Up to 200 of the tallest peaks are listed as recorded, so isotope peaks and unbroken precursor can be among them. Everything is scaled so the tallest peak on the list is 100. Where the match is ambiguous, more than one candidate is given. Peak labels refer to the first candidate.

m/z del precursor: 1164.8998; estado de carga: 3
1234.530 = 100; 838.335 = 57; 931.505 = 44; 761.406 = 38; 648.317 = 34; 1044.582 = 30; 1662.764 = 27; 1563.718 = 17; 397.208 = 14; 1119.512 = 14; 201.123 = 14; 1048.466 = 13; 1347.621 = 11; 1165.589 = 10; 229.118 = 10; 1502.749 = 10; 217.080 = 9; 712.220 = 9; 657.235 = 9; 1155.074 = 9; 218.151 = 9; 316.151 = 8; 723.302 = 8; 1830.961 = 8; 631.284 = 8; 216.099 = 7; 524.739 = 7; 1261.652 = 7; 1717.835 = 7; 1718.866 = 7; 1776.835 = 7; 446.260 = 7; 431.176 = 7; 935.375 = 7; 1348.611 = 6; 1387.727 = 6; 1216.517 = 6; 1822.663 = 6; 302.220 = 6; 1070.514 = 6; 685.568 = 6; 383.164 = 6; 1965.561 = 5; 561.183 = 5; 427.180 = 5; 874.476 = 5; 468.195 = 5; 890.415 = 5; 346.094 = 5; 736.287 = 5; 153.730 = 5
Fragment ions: 1234.530 b13, 838.335 b9, 931.505 y9, 761.406 y7, 648.317 y6, 1044.582 y10, 1662.764 b17, 1563.718 b16, 397.208 internal DPLA, 1119.512 b12, 201.123 y2-NH3, 1048.466 b11, 1347.621 b14, 229.118 internal DI, 1502.749 y14, 217.080 internal SE, 218.151 y2, 316.151 y6-NH3^2, 723.302 b8, 1830.961 y17, 631.284 y6-NH3, 216.099 internal NT, 524.739 b11^2, 1717.835 y16, 446.260 y4, 431.176 internal ISDD, 935.375 b10, 1387.727 y13, 1216.517 b13-H2O, 383.164 b4, 874.476 y8, 468.195 b10^2
Best candidate: SGTHGPADDPLADISEVLNTDDDILGIISDDLAK [0.99]
Monoisotopic mass: 3491.6791 Da
Bond coverage: 20 of 33
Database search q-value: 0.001
Observed mass: 3491.678 Da
Stretches of unproven order: S1-H4, G5-D8, S15-E16, N19-T20, D22-I24, S29-D30, D31-L32, A33-K34

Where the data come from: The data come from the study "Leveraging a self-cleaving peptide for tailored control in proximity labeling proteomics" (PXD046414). Species sampled: Homo sapiens. Conditions of this sample: material: cells; extract: streptavidin pull-down of biotinylated proteins. Digestion: trypsin. Spectra were acquired on Q Exactive HF. Fragments with a clear isotope pattern were recalculated as singly charged ions.